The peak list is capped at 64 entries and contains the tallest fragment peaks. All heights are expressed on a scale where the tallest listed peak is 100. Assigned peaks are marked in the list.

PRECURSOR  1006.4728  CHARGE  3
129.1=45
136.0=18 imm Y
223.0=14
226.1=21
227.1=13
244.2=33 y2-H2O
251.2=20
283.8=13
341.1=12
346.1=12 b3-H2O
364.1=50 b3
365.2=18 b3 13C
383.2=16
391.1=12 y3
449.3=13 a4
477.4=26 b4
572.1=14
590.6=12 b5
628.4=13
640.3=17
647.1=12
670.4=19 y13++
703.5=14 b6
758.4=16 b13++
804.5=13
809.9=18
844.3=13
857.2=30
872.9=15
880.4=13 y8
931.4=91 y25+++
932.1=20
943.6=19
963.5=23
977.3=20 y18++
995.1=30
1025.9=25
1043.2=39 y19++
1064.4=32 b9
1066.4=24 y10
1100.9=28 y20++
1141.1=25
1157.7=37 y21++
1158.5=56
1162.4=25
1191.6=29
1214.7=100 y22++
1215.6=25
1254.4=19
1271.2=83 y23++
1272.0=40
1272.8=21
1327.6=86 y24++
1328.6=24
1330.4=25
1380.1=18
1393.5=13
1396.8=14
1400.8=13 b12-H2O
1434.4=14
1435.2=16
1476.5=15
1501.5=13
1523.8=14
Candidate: LLHLLLDDMPTRPYSADGEGGMEDESR - 99%
Modified residues: none; Explained intensity: 50%; Neutral mass: 3016.397 Da; Residues the ladder does not order: P10-P13, S15-D17, G18-E19, G20-D24, E25-R27

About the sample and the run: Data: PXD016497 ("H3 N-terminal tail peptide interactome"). Origin (species): Xenopus laevis. Digestion was done with trypsin. Fragmentation was carried out by HCD, with Orbitrap Fusion as the instrument. Low-resolution MS/MS; allow 0.5 m/z on fragment masses.